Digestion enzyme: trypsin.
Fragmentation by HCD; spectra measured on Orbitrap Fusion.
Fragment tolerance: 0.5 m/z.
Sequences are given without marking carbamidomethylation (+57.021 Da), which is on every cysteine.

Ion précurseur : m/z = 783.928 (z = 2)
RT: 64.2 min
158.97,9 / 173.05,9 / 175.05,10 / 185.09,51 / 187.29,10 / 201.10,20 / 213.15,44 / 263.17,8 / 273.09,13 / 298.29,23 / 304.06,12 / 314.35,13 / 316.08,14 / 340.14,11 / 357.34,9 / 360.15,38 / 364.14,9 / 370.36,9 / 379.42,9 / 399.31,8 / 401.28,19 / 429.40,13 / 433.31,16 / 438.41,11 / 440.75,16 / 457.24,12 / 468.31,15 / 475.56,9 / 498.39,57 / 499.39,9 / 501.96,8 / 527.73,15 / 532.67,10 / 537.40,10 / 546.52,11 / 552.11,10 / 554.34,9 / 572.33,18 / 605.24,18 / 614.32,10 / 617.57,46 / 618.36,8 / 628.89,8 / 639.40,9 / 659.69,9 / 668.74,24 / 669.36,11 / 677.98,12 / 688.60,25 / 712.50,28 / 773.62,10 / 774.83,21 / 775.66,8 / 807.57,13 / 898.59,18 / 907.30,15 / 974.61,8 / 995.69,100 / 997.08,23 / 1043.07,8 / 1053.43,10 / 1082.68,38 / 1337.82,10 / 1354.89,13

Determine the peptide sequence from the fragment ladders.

The neutral mass is 1565.841 Da for the 2+ precursor at m/z 783.928.

y ladder, starting at 19.018 for water plus a proton, read from the C-terminus:
y1 175.05: +156.03 = R
y2 304.06: +129.01 = E
y3 433.31: +129.25 = E
y4 546.52: +113.21 = L/I
y5 617.57: +71.05 = A
y6 688.60: +71.03 = A
y8 898.59: +209.99 = a gap that could be L/I + P
y9 995.69: +97.10 = P
y10 1082.68: +86.99 = S
y? 1354.89: +272.21 = a gap of unknown composition
Mass difference, last y ion to MH+: 211.96 = a gap that could be D + P, or L/I + V

b ladder (N-terminus first), start = proton (1.007):
b2 213.15: +212.14 = a gap that could be D + P, or L/I + V
b3 314.35: +101.20 = T
b? 572.33: +257.98 = possibly E + E
b? 669.36: +97.03 = P

Across the two ladders, b 314.35 to the complement of y 1082.68: 170.83 = a gap that could be G + N

What the steps support is (212.14 Da)T(170.83 Da)SP(209.99 Da)AALEER; they leave the rest open. L is written for L/I.

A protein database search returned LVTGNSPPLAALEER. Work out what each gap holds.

LV accounts for the 212.14 gap (calc. 212.152).
GN accounts for the 170.83 gap (calc. 171.064).
PL accounts for the 209.99 gap (calc. 210.137).
The peptide's calculated mass is 1565.841 Da.

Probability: 99%
Labelled peaks:
175.05 y1
185.09 a2
213.15 b2
304.06 y2
314.35 b3
401.28 y7^2
433.31 y3
457.24 a5
468.31 b5-17
498.39 y9^2
546.52 y4
554.34 b6-18
572.33 b6
617.57 y5
669.36 b7
677.98 y13^2
688.60 y6
774.83 parent-18^2
898.59 y8
995.69 y9
1082.68 y10
1337.82 y13-17
1354.89 y13